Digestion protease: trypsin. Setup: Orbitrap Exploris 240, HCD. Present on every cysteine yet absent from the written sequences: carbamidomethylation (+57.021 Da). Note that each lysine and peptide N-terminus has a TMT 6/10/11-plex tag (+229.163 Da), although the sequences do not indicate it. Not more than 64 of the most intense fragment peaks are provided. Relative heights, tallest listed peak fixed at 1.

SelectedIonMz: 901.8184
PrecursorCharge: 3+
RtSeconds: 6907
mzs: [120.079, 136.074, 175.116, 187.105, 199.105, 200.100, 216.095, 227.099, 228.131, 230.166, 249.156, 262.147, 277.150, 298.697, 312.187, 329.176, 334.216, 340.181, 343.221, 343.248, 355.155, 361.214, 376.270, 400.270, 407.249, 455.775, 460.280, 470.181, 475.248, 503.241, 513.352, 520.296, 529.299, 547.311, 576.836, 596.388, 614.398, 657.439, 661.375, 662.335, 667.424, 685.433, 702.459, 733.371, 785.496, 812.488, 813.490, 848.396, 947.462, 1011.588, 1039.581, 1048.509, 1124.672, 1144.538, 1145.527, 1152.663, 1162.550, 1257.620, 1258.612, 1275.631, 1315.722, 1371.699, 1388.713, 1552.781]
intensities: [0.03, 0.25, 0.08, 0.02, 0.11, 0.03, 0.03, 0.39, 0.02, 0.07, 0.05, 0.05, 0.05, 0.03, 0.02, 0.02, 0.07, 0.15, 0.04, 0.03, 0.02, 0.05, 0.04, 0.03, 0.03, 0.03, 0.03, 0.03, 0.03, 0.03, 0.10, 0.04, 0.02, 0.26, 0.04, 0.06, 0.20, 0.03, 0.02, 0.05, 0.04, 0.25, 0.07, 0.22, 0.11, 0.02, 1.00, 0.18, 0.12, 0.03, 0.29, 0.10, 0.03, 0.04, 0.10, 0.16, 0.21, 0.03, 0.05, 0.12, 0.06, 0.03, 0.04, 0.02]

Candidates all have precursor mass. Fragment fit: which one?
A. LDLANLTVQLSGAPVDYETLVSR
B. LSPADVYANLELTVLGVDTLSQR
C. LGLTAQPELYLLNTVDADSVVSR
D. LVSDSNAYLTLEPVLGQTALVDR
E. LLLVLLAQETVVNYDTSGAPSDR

Option C. The number of matched b and y ions is 4 for A, 2 for B, 22 for C, 2 for D and 2 for E.

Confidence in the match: 99%
Assignments: 175.12: y1, 262.15: y2, 361.21: y3, 460.28: y4, 547.31: y5, 662.34: y6, 733.37: y7, 848.40: y8, 947.46: y9, 1048.51: y10, 1162.55: y11, 1275.63: y12, 1388.71: y13, 343.25: b1, 400.27: b2, 513.35: b3, 614.40: b4, 685.43: b5, 813.49: b6, 1039.58: b8, 1152.66: b9, 1315.72: b10, 529.30: y5-H2O, 1144.54: y11-H2O, 1145.53: y11-NH3, 1257.62: y12-H2O, 1258.61: y12-NH3, 1371.70: y13-NH3, 596.39: b4-H2O, 667.42: b5-H2O, 657.44: a5, 785.50: a6, 1011.59: a8, 1124.67: a9, 187.11: internal SV, 199.11: internal PE-CO, 200.10: internal AQ, 216.10: internal NT, 227.10: internal PE, 228.13: internal LN, 249.16: internal LY-CO, 277.15: internal LY, 329.18: internal LNT, 340.18: internal PEL, 355.16: internal QPE, 503.24: internal PELY, 136.07: immonium Y, 230.17: intact tag